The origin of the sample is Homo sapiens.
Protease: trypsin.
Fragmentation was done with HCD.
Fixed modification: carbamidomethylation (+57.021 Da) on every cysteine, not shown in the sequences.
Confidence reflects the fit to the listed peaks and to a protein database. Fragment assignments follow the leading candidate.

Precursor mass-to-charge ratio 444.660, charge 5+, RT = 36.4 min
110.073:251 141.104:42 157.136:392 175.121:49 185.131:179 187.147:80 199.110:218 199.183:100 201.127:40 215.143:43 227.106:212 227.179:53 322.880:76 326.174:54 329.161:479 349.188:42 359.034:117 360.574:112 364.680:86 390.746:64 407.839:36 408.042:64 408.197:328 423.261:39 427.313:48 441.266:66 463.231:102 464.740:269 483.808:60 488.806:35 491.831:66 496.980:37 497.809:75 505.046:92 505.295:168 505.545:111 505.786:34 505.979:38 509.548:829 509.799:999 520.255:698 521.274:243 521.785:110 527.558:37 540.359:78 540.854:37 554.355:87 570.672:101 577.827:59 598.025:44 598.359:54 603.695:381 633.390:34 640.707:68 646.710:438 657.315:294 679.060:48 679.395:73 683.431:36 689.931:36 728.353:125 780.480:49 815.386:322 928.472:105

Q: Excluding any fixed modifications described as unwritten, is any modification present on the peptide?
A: None.

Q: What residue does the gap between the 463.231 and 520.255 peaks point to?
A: Peak-to-peak difference 57.024; matches glycine (G), residue mass 57.021.

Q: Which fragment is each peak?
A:
  520.255 y5
  329.161 y6++
  646.710 y18+++
  157.136 a2
  603.695 y17+++
  408.197 y8++
  815.386 y8
  657.315 y6
  464.740 y9++
  110.073 H immonium
  199.110 PE-CO internal
  227.106 PE internal
  185.131 b2
  728.353 y7
  928.472 y9
  463.231 y4
  570.672 y16+++
  199.183 IL-CO internal
  364.680 y7++
  187.147 TI-CO internal
  679.395 y19+++ isotope
  408.042 y19^5 isotope
  577.827 y11++
  326.174 PEV internal
  227.179 IL internal
  175.121 y1
  679.060 y19+++
  215.143 TI internal
  349.188 y3
  201.127 IS internal
  407.839 y19^5

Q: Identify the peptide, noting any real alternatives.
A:
1. IAPEVLRGKTILISAHGNSSR	99%